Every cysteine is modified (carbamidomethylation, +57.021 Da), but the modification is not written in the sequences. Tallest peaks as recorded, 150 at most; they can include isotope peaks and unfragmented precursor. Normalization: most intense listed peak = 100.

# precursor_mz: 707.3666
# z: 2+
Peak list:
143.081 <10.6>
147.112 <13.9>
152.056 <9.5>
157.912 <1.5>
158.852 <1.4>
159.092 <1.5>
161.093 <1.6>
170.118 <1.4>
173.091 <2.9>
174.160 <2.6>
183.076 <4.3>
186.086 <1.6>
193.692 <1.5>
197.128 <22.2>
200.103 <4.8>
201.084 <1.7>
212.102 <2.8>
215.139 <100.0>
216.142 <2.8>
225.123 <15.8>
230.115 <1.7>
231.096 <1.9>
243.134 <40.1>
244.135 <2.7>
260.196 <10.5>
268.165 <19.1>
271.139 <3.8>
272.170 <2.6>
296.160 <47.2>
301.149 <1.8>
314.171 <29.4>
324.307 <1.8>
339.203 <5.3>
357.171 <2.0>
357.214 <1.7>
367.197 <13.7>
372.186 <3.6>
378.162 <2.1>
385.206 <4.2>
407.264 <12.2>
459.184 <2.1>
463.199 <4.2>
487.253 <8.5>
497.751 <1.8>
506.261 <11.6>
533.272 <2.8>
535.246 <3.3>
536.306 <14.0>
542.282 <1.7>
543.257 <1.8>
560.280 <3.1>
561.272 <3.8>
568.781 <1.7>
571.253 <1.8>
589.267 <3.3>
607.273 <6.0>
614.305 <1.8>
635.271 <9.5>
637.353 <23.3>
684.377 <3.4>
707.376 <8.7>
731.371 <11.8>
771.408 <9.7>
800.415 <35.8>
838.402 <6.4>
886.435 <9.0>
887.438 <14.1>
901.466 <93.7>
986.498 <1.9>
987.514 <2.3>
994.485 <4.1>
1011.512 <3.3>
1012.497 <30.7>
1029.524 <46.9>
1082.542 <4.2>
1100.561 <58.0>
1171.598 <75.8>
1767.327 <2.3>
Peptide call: ELAAQTYTEFLK (confidence 0.99)
Chemical formula: C65H100N14O21
Calculated monoisotopic mass: 1412.7187 Da
Share of listed intensity explained: 77%
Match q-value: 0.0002
Source protein: Probable ATP-dependent RNA helicase DDX52 (ddx-52, Q21736)
Measured neutral mass: 1412.719 Da
Order not fixed by the main ion series: E1-L2
Assigned peaks: int AA at 143.081; y1 at 147.112; int AQ at 200.103; int QT-H2O at 212.102; a2 at 215.139; a2 iso1 at 216.142; b2-H2O at 225.123; int QT at 230.115; int TE at 231.096; b2 at 243.134; b2 iso1 at 244.135; y2 at 260.196; int AAQ at 271.139; b3-H2O at 296.160; int AQT at 301.149; b3 at 314.171; a4 at 357.214; b4-H2O at 367.197; int AAQT at 372.186; b4 at 385.206; y3 at 407.264; y8-H2O++ at 506.261; y4 at 536.306; y5 at 637.353; y6 at 800.415; y7 at 901.466; y8-H2O at 1011.512; y8-NH3 at 1012.497; y8 at 1029.524; y9-H2O at 1082.542; y9 at 1100.561; y10 at 1171.598

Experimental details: The sample was taken from Caenorhabditis elegans. Sample conditions: material: whole worm lysate, RNA bait pulldown; time: gravid adult; medium: NGM plates with E. coli HB101. Protease: trypsin. Run on Q Exactive. Where isotope peaks gave a fragment's charge, it was converted to its singly charged m/z.